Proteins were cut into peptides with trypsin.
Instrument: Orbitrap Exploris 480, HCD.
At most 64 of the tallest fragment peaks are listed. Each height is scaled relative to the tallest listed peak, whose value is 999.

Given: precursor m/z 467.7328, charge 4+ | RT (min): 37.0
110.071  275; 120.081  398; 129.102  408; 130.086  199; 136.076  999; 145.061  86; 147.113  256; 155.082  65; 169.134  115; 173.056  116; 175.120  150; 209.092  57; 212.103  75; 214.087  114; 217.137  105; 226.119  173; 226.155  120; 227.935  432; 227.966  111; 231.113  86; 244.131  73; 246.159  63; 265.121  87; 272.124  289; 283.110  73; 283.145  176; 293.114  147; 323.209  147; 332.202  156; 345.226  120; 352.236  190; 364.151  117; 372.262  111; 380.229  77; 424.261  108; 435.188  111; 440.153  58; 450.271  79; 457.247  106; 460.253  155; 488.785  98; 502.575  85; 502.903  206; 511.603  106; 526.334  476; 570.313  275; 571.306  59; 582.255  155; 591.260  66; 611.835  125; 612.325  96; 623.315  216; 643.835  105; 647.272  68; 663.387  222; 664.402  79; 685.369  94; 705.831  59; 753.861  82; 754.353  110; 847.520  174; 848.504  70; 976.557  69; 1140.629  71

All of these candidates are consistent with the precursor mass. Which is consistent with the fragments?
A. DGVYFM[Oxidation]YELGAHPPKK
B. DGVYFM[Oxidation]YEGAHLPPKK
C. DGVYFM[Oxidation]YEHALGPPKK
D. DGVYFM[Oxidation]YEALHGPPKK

D, DGVYFM[Oxidation]YEALHGPPKK.

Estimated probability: 99%
Fragment matches: 136.076 imm. Y, 526.334 y5, 129.102 y1-H2O, 120.081 imm. F, 272.124 b3, 110.071 imm. H, 570.313 y10²⁺, 147.113 y1, 663.387 y6, 130.086 y1-NH3, 847.520 y8, 332.202 y6²⁺, 582.255 b5, 293.114 YE internal, 323.209 PPK internal, 611.835 y11-CH4SO²⁺, 226.155 PK internal, 364.151 YEA internal, 173.056 b2, 435.188 b4, 372.262 y3, 424.261 y8²⁺, 643.835 y11²⁺, 488.785 y9²⁺, 265.121 YE-CO internal, 145.061 a2, 380.229 y7-NH3²⁺, 244.131 a3, 976.557 y9, 155.082 GP internal